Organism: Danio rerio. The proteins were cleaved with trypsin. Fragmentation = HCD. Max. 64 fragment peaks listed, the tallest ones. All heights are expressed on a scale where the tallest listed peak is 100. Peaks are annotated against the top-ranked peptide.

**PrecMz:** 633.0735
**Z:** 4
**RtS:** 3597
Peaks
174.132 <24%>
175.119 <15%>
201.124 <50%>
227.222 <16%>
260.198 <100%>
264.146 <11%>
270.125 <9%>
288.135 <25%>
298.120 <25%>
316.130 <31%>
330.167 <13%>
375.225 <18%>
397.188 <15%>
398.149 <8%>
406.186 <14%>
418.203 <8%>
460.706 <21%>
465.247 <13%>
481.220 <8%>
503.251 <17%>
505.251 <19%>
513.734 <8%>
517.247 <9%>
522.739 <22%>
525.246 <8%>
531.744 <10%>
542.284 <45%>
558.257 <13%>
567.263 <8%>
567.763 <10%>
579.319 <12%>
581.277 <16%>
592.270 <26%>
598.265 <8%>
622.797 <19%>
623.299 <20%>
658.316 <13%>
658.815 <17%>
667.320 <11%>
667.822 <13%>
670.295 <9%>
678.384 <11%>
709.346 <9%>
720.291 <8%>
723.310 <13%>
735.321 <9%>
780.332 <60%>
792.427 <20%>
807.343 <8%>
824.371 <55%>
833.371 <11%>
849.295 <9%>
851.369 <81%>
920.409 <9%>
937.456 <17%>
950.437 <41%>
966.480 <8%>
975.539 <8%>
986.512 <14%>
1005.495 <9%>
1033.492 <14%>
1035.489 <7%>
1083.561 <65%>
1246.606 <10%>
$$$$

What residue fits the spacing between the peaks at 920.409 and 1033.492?
The difference is 113.083, which corresponds to leucine or isoleucine (L/I), residue mass 113.084.

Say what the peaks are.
{"y2": 260.198, "y3": 375.225, "y5": 579.319, "y6": 678.384, "y7": 792.427, "y8^2+": 465.247, "y9": 986.512, "y10": 1083.561, "y10^2+": 542.284, "b2": 201.124, "b3": 330.167, "b5": 598.265, "b6": 735.321, "b8": 920.409, "b8^2+": 460.706, "b9": 1033.492, "b9^2+": 517.247, "b10^2+": 581.277, "b12^2+": 667.320, "b11-H2O^2+": 622.797, "b12-H2O^2+": 658.316, "a9": 1005.495, "internal EMH": 398.149, "internal PGHN": 406.186, "internal PGHNV": 505.251, "b11-H2O^2+ isotope": 623.299, "b12-H2O^2+ isotope": 658.815, "b12^2+ isotope": 667.822}

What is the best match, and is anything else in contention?
SIEMHHQGLQTALPGHNVGFN(deam)IK
Posterior probability: 99%
Next best: n/a

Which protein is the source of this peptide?
Elongation factor 1-alpha (eef1a1l3, Q7ZWA1), residues 316 to 338.

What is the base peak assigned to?
m/z 260.198 is due to y2, that is, the last 2 residues (IK), charge 1+.